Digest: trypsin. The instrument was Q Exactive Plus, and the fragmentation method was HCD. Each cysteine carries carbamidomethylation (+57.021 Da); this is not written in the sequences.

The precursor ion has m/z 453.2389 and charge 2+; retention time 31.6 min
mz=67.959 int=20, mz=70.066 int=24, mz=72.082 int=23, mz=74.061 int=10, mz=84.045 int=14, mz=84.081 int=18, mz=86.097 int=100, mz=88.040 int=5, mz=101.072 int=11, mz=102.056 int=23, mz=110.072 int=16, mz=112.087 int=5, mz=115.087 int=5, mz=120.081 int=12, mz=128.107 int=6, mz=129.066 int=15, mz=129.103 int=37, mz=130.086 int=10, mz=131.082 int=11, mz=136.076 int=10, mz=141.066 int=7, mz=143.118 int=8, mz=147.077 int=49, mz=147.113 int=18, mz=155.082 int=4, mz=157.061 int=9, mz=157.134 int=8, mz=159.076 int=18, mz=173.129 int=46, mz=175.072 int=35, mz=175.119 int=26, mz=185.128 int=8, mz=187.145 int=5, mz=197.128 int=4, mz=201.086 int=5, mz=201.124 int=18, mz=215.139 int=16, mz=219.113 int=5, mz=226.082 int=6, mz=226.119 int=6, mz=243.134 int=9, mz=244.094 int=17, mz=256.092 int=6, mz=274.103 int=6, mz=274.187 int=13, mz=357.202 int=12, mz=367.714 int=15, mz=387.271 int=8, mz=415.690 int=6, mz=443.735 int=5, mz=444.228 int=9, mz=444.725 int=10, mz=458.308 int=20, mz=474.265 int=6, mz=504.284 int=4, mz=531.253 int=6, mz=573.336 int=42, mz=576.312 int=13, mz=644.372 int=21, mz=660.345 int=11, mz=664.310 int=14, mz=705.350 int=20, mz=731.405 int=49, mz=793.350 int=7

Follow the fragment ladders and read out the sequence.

With a charge of 2+, the precursor at m/z 453.2389 amounts to 904.463 Da as a neutral molecule.

The y ions, taken from the C-terminus, build up from water plus a proton (19.018):
y1 175.119: +156.101 = R
y2 274.187: +99.068 = V
y3 387.271: +113.084 = L/I
y4 458.308: +71.037 = A
y5 573.336: +115.028 = D
y6 644.372: +71.036 = A
y7 731.405: +87.033 = S
Remainder from the last y ion to MH+: 174.07 = possibly S + S

These singly charged ions give only part of the sequence: (174.07 Da)SADALVR. Read L as L or I.

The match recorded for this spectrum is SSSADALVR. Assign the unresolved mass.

174.07: SS, 174.064 by calculation
Total: 904.461 Da calculated, 904.463 Da from the precursor.

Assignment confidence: 99%
Annotation:
Imm-V 72.082
Imm-L/I 86.097
Imm-D 88.040
Imm-R-NH3 112.087
int SA-CO 131.082
int SA-H2O 141.066
a2 147.077
b2-H2O 157.061
int AL-CO 157.134
int SA 159.076
b2 175.072
y1 175.119
int AL 185.128
b3-H2O 244.094
int SAD-H2O 256.092
int SAD 274.103
y2 274.187
y7-H2O²⁺ 357.202
y3 387.271
precursor-H2O²⁺ 444.228
precursor-NH3²⁺ 444.725
y4 458.308
y5 573.336
y6 644.372
y7 731.405